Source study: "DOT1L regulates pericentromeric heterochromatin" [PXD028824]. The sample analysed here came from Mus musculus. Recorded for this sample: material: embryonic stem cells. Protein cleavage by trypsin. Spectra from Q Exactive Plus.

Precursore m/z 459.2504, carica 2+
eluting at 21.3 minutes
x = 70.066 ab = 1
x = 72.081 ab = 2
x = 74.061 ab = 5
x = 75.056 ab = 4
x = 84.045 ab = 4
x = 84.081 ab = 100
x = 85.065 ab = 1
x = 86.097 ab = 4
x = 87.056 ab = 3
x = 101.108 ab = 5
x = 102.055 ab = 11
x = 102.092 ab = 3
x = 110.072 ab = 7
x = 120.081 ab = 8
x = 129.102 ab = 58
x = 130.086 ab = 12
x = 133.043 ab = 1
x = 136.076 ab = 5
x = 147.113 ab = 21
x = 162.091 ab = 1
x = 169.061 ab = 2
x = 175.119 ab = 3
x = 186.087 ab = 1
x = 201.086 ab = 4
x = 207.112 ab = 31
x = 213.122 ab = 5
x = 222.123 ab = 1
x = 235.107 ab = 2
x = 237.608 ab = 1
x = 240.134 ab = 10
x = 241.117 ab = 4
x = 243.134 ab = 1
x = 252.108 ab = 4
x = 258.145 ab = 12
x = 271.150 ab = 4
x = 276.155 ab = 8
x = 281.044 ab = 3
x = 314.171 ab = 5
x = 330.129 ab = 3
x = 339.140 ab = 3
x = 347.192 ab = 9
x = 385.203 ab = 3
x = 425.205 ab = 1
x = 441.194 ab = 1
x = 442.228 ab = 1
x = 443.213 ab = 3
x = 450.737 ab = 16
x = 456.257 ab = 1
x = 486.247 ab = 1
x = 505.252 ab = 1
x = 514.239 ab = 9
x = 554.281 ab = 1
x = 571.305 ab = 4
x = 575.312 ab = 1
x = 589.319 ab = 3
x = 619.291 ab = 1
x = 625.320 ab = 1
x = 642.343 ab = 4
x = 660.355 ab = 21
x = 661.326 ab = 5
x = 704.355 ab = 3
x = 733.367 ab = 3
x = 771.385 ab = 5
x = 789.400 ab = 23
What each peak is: y1 +K 147.113 | y2 +E 276.155 | y3 +A 347.192 | y5 +EL 589.319 | y6 +A 660.355 | y7 +E 789.400 | b2 +KE 258.145 | b5 +AEL 571.305 | b6 +A 642.343 | b7 +E 771.385 | y1-H2O 129.102 | y1-NH3 130.086 | b2-H2O 240.134 | b2-NH3 241.117 | b4-NH3 441.194 | b5-NH3 554.281 | b6-NH3 625.320 | a1 101.108 | p-NH3²⁺ 450.737 | internal AEL 314.171 | internal EAE 330.129 | internal EAEL 443.213 | immonium E-H2O 84.045 | immonium K-NH3 84.081 | immonium L/I 86.097 | immonium E 102.055
Top hit: KEAELAEK
Assignment confidence: 99%
Competing matches: n/a
Modified residues: none; Chemical formula: C39H68N10O15; Precursor error: -0.3 ppm; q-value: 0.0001; Source protein: E3 ubiquitin-protein ligase TRIM21 (Trim21, Q62191); Protein positions: 218-225